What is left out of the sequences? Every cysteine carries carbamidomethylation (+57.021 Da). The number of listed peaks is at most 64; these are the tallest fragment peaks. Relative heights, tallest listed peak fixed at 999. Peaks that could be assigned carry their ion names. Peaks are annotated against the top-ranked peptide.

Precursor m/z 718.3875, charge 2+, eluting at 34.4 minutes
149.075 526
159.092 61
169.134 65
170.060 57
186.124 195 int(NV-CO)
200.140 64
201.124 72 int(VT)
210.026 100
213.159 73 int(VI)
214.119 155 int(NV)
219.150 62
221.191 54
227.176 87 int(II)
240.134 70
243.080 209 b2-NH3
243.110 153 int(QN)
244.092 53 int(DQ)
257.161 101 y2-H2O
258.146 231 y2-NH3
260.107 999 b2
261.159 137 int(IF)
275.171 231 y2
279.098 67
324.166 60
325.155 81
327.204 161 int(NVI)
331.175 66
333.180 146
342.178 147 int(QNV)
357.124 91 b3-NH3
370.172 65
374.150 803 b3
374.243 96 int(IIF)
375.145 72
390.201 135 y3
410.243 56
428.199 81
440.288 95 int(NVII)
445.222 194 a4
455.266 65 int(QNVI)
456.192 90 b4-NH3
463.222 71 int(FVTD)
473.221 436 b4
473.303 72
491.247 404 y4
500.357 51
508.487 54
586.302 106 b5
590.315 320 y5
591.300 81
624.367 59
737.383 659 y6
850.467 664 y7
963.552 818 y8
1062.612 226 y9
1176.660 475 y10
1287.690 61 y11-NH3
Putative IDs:
- MQNVIIFVTDQK - 99%
Formula: C64H106N16O19S
Monoisotopic mass: 1434.7541 Da
Error: +4.4 ppm
Observed mass: 1434.760 Da
Stretches of unproven order: M1-Q2, Q11-K12

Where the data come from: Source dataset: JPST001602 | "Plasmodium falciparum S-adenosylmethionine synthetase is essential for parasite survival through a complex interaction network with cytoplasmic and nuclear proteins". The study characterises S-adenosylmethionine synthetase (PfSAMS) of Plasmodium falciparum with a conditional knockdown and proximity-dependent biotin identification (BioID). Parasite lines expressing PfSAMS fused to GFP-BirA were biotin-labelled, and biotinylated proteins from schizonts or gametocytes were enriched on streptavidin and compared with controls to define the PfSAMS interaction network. The sample: organism: Plasmodium falciparum; strain: NF54; extract: streptavidin pull-down of biotinylated proteins; method: nanoLC-MS/MS Orbitrap Exploris 480 DDA positive mode. Protease: trypsin. Fragmentation was done with HCD.